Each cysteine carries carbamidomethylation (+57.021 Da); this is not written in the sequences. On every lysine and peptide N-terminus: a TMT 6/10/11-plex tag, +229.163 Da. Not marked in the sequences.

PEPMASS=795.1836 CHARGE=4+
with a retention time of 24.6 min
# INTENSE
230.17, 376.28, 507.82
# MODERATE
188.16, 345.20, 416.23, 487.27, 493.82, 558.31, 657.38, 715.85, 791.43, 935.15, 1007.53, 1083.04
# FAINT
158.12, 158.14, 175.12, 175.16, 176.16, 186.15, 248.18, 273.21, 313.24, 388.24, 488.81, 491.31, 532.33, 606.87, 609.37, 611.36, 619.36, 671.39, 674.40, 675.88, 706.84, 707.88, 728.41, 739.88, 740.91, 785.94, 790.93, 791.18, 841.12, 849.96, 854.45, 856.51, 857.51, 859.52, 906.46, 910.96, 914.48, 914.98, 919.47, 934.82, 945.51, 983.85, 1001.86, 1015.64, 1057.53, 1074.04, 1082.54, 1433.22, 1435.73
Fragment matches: 376.28 y1 +K | 491.31 y2 +D | 619.36 y3 +Q | 488.81 y4²⁺ +K | 532.33 y5²⁺ +S | 611.36 y7²⁺ +SA | 675.88 y8²⁺ +E | 1082.54 y15²⁺ | 841.12 y16³⁺ +K | 345.20 b1 +D | 416.23 b2 +A | 487.27 b3 +A | 558.31 b4 +A | 657.38 b5 +V | 507.82 b6²⁺ +K | 606.87 b8²⁺ +PT | 671.39 b9²⁺ +E | 728.41 b10²⁺ +N | 849.96 b12²⁺ +NE | 914.48 b13²⁺ +E | 934.82 b20³⁺ | 1074.04 y15-NH3²⁺ | 388.24 a2 | 790.93 precursor-NH3⁴⁺ | 230.17 whole tag | 791.18 precursor-NH3⁴⁺ M+1 | 791.43 precursor-NH3⁴⁺ M+2 | 914.98 b13²⁺ M+1 | 935.15 b20³⁺ M+1 | 1083.04 y15²⁺ M+1
Peptide call: DAAAVKPTENNEEESASKQDK
Chance of being right: 99%
Could also be: none close
Molecular formula: C123[13C]16H229N31[15N]4O48 | Calculated monoisotopic mass: 3176.6972 Da | Precursor error: +2.5 ppm | Backbone bonds with an ion: 17 of 20 | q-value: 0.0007 | Taxon: Mus musculus | Precursor neutral mass: 3176.705 Da

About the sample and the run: The sample material stems from Mus musculus. Recorded for this sample: strain: C57BL/6 background; material: tibialis anterior muscle; health: mixed: healthy and Duchenne muscular dystrophy models; time: 80 weeks of age; multiplexed genotypes: wild type, mdx, mdx52 (3 mice each); fraction: IEF fraction 43. Proteolysis: trypsin. The peptide ions were fragmented by HCD; the mass spectrometer was Q Exactive.